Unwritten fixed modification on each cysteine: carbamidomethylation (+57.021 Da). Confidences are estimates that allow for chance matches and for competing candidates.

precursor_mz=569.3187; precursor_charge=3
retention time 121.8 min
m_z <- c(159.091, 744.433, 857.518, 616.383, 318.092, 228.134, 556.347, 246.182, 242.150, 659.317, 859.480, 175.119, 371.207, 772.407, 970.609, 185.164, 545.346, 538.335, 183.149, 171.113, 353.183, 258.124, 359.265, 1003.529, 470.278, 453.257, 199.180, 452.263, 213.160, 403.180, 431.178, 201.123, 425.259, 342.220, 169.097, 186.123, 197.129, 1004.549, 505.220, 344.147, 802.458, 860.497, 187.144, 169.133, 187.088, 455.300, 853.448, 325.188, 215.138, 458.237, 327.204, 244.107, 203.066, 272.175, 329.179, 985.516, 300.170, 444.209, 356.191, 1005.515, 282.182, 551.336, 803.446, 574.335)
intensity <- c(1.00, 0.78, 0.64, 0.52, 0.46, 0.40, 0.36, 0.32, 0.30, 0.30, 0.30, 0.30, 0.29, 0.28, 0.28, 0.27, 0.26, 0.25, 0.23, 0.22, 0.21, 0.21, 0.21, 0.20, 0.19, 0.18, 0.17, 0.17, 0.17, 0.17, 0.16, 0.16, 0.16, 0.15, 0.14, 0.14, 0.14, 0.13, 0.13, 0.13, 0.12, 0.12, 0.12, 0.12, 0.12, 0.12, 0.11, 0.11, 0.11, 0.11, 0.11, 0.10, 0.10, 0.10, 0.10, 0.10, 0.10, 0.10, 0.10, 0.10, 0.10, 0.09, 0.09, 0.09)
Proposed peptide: KVAVGTFGSGWAWLVK
Posterior probability: 99%
Formula: C83H124N20O19 | Monoisotopic mass: 1704.9352 Da | Mass error: -0.5 ppm | Explained intensity: 36% | Cleavages seen: 9 of 15 | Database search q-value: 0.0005 | Species: Cupriavidus metallidurans | Observed mass: 1704.934 Da | Specificity: one end was not made by the enzyme | Order not fixed by the main ion series: K1-G5, G8-S9, V15-K16
Identified fragments: 159.091 is immonium W | 616.383 is y5 | 228.134 is int AVG | 556.347 is b6 | 246.182 is y2 | 859.480 is y7 | 371.207 is int AWL | 545.346 is y4 | 538.335 is b6-H2O | 359.265 is y3 | 1003.529 is y9 | 470.278 is int AWLV | 802.458 is y6 | 455.300 is b5 | 327.204 is int VAVG | 985.516 is y9-H2O | 282.182 is b3-NH3

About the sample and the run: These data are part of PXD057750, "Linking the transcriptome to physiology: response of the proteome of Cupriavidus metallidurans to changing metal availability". Species sampled: Cupriavidus metallidurans CH34. Sample details: medium: Tris-buffered mineral salt medium with sodium gluconate. Digestion: trypsin. The measurements used Orbitrap Exploris 480 as the mass spectrometer and HCD for fragmentation.